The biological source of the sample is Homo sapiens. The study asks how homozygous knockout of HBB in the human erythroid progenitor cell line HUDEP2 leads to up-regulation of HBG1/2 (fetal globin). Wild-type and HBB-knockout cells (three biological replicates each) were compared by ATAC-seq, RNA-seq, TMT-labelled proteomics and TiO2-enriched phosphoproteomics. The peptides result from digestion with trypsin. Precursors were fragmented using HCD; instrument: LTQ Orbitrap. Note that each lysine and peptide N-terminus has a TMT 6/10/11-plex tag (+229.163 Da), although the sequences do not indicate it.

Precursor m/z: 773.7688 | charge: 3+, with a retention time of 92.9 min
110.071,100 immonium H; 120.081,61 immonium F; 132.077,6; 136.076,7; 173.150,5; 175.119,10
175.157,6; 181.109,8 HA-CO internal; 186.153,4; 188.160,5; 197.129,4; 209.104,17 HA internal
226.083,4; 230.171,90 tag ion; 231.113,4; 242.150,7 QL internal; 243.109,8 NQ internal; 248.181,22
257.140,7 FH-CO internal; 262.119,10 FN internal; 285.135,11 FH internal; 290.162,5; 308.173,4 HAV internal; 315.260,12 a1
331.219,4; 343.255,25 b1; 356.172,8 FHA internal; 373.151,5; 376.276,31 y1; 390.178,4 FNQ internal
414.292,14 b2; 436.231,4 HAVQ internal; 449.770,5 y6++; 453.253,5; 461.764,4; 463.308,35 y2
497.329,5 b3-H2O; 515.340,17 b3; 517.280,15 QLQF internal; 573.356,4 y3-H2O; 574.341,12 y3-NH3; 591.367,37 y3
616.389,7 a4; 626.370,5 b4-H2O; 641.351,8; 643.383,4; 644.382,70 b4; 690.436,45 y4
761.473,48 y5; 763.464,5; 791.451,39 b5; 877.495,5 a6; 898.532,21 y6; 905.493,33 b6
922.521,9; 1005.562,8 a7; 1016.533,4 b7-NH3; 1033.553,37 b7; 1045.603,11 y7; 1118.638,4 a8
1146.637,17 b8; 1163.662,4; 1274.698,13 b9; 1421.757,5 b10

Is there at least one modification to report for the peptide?
No, none to report.

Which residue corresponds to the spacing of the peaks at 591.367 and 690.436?
The interval measures 99.069 and matches valine (V), residue mass 99.068.

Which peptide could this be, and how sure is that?
IATEFNQLQFHAVQSK
Confidence in the match: 0.99